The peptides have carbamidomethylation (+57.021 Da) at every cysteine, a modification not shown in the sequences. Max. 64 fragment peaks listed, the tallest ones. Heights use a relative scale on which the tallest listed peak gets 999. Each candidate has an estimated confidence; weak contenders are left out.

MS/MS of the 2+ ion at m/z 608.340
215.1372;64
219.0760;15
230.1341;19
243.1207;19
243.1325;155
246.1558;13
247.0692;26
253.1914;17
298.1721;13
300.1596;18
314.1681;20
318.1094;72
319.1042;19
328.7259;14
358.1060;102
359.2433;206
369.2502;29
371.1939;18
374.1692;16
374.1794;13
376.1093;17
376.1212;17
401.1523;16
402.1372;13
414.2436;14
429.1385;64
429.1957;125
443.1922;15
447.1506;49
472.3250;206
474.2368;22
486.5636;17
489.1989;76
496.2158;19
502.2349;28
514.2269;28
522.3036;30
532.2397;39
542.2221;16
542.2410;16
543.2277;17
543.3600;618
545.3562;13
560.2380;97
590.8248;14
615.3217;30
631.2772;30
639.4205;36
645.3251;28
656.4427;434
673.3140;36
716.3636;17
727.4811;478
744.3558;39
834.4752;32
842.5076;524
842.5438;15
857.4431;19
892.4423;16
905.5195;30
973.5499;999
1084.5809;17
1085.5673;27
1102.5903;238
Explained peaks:
246.1558 → y2
359.2433 → y3
472.3250 → y4
543.3600 → y5
656.4427 → y6
328.7259 → y6 2+
727.4811 → y7
842.5076 → y8
973.5499 → y9
1102.5903 → y10
243.1325 → b2
489.1989 → b4
560.2380 → b5
673.3140 → b6
744.3558 → b7
857.4431 → b8
639.4205 → y6-NH3
1084.5809 → y10-H2O
1085.5673 → y10-NH3
542.2221 → b5-H2O
215.1372 → a2
532.2397 → a5
645.3251 → a6
716.3636 → a7
318.1094 → int MDA
369.2502 → int ALAL
371.1939 → int DALA
447.1506 → int EMDA
Best match: IEMDALALIAR (confidence 99%)
Modified residues: none | Elemental formula: C53H94N14O16S | Bond coverage: 9 of 10 | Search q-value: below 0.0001 | Neutral mass: 1214.665 Da

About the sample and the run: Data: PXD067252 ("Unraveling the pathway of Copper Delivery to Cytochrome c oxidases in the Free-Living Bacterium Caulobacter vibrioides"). The sample derives from Caulobacter vibrioides NA1000. Sample details: strain: NA1000; material: whole cells. Enzyme used for proteolysis: trypsin. Instrument used: timsTOF Pro.